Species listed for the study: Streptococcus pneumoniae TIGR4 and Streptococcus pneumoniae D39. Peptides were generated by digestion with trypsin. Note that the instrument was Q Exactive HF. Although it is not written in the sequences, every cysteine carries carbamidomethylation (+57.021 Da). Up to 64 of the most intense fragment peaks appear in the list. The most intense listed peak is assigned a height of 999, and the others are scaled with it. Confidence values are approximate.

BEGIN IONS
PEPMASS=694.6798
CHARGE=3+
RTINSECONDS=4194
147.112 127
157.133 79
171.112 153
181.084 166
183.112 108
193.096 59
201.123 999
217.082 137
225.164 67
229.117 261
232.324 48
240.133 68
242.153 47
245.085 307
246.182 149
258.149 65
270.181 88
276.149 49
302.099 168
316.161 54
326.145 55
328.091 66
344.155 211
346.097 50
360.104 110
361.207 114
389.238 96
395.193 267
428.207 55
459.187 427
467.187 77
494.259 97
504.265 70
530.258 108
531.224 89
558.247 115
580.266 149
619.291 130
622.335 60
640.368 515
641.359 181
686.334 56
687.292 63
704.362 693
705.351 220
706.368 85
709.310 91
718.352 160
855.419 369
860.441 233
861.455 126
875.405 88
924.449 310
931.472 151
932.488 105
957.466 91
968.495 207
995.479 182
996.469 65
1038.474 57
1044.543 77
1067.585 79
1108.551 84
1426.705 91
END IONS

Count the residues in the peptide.
Peptide length = 20 residues.

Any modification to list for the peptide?
Yes. To be listed: oxidation on M6 and oxidation on M16.

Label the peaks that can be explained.
y1: 147.112
y2: 246.182
y3: 361.207
y6: 704.362
y8: 924.449
y9: 995.479
y10: 1108.551
b2: 171.112
b3: 270.181
b9: 875.405
y6-CH4SO: 640.368
internal-PM[Oxidation]VD: 459.187

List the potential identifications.
* GLVESM[Oxidation]ANGVLAGYPM[Oxidation]VDVK	99%

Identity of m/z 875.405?
The peak at m/z 875.405 belongs to b9, i.e. the first 9 residues (GLVESMANG), charge 1+.